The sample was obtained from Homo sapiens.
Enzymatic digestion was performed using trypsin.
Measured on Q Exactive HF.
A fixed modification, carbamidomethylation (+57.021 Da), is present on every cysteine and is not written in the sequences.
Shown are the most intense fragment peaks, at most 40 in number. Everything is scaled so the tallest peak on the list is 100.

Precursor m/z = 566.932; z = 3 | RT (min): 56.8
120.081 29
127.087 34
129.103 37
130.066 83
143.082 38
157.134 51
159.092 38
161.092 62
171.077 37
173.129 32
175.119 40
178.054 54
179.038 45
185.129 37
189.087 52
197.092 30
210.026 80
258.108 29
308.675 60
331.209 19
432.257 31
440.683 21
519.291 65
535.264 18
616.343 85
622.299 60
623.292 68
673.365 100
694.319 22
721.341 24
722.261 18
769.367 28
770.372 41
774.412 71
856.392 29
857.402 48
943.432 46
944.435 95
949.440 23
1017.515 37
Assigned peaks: a1 = 127.087, immonium W = 159.092, y1 = 175.119, y6++ = 308.675, y3 = 331.209, y4 = 432.257, y5 = 519.291, y6 = 616.343, y7 = 673.365, y8 = 774.412, y10 = 1017.515
Candidates, best first:
1. [Delta:H(2)C(2)]-QSESSHGWTGPSTGVR	80%
Neutral mass: 1697.774 Da